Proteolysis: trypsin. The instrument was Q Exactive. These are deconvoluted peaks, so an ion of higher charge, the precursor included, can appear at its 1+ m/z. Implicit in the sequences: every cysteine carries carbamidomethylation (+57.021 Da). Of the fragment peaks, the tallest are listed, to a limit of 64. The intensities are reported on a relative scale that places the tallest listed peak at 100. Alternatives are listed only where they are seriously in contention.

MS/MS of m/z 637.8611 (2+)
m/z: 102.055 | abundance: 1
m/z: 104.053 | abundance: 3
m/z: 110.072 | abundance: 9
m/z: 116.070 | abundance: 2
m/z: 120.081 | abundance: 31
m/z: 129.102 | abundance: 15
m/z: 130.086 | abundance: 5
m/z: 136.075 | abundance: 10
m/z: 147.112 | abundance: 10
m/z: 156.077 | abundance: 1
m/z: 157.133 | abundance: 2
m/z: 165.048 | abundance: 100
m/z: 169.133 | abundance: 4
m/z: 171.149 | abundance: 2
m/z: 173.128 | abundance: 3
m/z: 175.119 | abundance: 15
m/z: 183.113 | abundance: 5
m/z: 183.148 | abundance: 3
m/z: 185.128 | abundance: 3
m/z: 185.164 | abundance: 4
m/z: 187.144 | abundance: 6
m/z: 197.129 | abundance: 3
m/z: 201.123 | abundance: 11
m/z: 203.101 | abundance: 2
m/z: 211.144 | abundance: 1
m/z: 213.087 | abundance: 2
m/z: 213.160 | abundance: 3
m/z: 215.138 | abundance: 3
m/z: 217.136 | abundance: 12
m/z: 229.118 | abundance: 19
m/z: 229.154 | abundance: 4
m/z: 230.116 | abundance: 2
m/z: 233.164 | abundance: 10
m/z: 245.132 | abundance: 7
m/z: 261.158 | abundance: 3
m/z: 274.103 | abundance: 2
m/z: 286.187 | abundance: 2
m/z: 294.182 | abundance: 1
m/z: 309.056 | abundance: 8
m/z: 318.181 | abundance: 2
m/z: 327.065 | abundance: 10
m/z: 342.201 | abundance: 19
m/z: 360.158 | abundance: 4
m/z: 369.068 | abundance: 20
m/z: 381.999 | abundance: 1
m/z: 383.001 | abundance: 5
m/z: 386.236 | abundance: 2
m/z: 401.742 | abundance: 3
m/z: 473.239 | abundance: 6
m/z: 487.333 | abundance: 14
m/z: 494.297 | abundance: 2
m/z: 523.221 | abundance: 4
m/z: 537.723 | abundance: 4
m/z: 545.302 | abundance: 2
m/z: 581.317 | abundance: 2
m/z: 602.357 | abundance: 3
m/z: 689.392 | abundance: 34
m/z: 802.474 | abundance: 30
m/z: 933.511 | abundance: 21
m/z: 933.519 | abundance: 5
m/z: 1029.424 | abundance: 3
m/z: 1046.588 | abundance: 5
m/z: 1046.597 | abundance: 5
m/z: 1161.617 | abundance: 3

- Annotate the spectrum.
  imm(M) at 104.053, y1 at 175.119, a2 at 201.123, b2 at 229.118, internal SDA at 274.103, y2-NH3 at 286.187, b3 at 342.201, internal DIM at 360.158, y7^2 at 401.742, b4 at 473.239, y4 at 487.333, y10^2 at 581.317, y5 at 602.357, y6 at 689.392, y7 at 802.474, y8 at 933.519, y9 at 1046.597, y10 at 1161.617

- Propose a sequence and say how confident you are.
  IDIMISDALKR (very high)

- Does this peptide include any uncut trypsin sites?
  Missed cleavages: 1; C-terminal to K10.